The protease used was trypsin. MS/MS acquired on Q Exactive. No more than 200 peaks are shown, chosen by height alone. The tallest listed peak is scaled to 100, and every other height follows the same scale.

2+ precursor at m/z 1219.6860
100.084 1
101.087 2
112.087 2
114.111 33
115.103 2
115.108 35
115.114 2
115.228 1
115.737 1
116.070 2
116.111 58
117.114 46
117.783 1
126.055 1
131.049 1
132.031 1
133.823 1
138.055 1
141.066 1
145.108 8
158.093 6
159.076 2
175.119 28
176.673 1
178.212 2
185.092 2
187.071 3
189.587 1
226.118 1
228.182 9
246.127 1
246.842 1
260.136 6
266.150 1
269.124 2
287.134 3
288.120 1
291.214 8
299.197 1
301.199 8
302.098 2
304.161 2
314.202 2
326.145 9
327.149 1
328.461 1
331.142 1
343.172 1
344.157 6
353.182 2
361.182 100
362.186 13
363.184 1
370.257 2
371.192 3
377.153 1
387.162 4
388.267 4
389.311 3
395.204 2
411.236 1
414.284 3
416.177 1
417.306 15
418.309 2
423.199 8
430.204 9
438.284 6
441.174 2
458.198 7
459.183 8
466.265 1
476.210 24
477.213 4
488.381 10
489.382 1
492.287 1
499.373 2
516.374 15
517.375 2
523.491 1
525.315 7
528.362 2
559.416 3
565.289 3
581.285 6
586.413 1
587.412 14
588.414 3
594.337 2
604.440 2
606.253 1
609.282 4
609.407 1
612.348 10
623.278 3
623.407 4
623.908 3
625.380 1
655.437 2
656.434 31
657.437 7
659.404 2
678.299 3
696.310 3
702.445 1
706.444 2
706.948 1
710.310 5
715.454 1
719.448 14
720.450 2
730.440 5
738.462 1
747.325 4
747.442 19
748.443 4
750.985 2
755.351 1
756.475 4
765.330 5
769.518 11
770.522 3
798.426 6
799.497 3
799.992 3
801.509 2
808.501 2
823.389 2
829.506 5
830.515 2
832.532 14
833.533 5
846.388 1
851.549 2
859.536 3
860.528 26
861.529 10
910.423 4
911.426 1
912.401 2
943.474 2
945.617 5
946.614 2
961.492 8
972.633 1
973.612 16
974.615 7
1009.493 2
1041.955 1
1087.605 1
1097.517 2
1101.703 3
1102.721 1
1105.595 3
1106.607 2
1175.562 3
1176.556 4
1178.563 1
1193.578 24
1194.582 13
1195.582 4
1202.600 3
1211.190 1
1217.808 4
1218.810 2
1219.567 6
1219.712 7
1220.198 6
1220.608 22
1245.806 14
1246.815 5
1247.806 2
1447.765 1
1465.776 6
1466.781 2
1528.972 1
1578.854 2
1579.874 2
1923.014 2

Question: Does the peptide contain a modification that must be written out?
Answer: Yes, an iTRAQ 4-plex tag on the N-terminus, an iTRAQ 4-plex tag on K1, carbamidomethylation on C4, an iTRAQ 4-plex tag on K7 and deamidation on N15.

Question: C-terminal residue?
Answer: Arginine (R)

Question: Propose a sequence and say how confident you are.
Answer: (+144.10)-K(+144.10)VAC(+57.02)LIK(+144.10)PSVSISFN(+0.98)GER
Match confidence: almost certain
Lower-ranked matches: n/a

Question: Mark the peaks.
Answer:
imm R-NH3: 112.087
reporter ion: 114.111
reporter ion: 115.103
reporter ion: 115.108
reporter ion: 115.114
reporter ion: 116.111
reporter ion: 117.114
tag ion: 145.108
y(1)-NH3: 158.093
int(GE-CO): 159.076
y(1): 175.119
int(PS): 185.092
int(GE): 187.071
y(2)-NH3: 287.134
int(N(+0.98)GE): 302.098
y(2): 304.161
int(VAC(+57.02)): 331.142
y(3)-H2O: 343.172
y(3)-NH3: 344.157
y(3): 361.182
y(3) isotope: 362.186
int(K(+144.10)P): 370.257
int(PSVS): 371.192
a(1): 389.311
b(1): 417.306
b(1) isotope: 418.309
y(4)-H2O: 458.198
y(4)-NH3: 459.183
y(4): 476.210
y(4) isotope: 477.213
a(2): 488.381
a(2) isotope: 489.382
int(LIK(+144.10)): 499.373
b(2): 516.374
b(2) isotope: 517.375
a(3): 559.416
b(3): 587.412
b(3) isotope: 588.414
y(5)-NH3: 606.253
y(5): 623.278
int(C(+57.02)LIK(+144.10)): 659.404
b(9)-H2O++: 706.444
b(9)-H2O++ isotope: 706.948
y(6): 710.310
b(9)++: 715.454
a(4): 719.448
a(4) isotope: 720.450
b(4): 747.442
b(4) isotope: 748.443
b(10)-NH3++: 756.475
b(11)-H2O++: 799.497
b(11)-H2O++ isotope: 799.992
b(11)++: 808.501
y(7): 823.389
a(5): 832.532
a(5) isotope: 833.533
b(5): 860.528
b(5) isotope: 861.529
y(8): 910.423
y(8) isotope: 911.426
a(6): 945.617
a(6) isotope: 946.614
b(6): 973.612
b(6) isotope: 974.615
y(9): 1009.493
y(11)-H2O: 1175.562
y(11)-NH3: 1176.556
y(11): 1193.578
y(11) isotope: 1194.582
y(11) 2nd isotope: 1195.582
prec-NH3++: 1211.190
a(7): 1217.808
a(7) isotope: 1218.810
b(7): 1245.806
b(7) isotope: 1246.815
y(12)-H2O: 1447.765
y(12): 1465.776
y(12) isotope: 1466.781
b(10): 1528.972
y(13): 1578.854
y(16): 1923.014

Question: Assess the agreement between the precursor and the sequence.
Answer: By calculation the m/z is 1219.6937, which means an error of -6.3 ppm.

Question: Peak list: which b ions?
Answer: b1, b2, b3, b4, b5, b6, b7, b9, b10 and b11.